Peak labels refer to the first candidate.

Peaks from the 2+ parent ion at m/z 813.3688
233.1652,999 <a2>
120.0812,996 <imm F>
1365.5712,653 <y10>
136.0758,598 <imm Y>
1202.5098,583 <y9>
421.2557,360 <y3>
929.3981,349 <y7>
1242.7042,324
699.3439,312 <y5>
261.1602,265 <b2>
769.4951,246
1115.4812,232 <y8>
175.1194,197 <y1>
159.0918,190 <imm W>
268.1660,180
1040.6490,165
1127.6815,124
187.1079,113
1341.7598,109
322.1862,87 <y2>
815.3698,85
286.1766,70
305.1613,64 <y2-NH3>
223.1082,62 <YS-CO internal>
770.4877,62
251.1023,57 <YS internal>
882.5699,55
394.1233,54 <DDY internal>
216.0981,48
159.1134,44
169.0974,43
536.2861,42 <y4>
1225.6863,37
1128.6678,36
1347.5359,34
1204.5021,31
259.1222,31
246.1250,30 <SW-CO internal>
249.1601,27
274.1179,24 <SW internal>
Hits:
1. FIYSWDDYDVFR 99%
Modifications: none | Molecular formula: C79H100N16O22 | Calculated monoisotopic mass: 1624.7198 Da | Intensity explained: 77% | Bonds covered: 9 of 11 | Neutral mass: 1624.723 Da

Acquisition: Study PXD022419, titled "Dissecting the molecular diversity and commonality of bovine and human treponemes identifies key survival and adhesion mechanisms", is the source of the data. Sample details: organism: Treponema pedis; material: cell pellet. Enzymatic digestion was performed using trypsin. MS instrument: Q Exactive.